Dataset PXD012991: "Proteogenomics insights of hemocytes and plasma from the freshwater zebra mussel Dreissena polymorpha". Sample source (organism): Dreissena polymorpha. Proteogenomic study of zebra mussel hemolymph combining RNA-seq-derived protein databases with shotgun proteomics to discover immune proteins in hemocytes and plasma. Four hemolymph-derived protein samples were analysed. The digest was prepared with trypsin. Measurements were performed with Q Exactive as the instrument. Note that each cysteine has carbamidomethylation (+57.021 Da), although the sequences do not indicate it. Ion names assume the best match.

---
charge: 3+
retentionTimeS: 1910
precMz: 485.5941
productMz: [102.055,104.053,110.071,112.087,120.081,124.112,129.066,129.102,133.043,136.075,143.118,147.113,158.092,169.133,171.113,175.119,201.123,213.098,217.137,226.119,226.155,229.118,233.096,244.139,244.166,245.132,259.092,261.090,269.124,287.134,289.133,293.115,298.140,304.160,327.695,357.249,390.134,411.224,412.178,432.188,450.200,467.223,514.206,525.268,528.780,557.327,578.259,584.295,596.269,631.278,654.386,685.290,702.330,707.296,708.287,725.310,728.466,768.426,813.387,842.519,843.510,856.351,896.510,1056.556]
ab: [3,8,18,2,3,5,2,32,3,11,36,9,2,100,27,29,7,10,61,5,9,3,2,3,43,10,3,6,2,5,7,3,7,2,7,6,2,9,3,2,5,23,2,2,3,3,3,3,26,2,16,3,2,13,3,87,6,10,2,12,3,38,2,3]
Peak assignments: 102.06 = Imm-E, 129.10 = y_1-H2O, 133.04 = Imm-C(cam), 143.12 = a_2, 147.11 = y_1, 171.11 = b_2, 226.16 = y_2-H2O, 244.17 = y_2, 298.14 = internal PAE, 327.70 = y_6 2+, 357.25 = y_3, 411.22 = internal PAEL, 528.78 = y_9 2+, 557.33 = y_5, 584.30 = y_10-H2O 2+, 654.39 = y_6, 768.43 = y_7, 1056.56 = y_9
Best candidate: VAVECKNPAELPK (confidence 0.99)
Mods: only the fixed ones | Chemical formula: C63H107N17O20S | Matched intensity: 29% | Bonds covered: 8 of 12 | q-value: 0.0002 | From protein: Tr-type G domain-containing protein (DPMN_107685, A0A9D4K7C8) | Protein's organism: Dreissena polymorpha
Looks chimeric with: LMEEYER (2+), giving 175.12 = y_1, 245.13 = b_2, 304.16 = y_2, 467.22 = y_3, 596.27 = y_4, 725.31 = y_5, 856.35 = y_6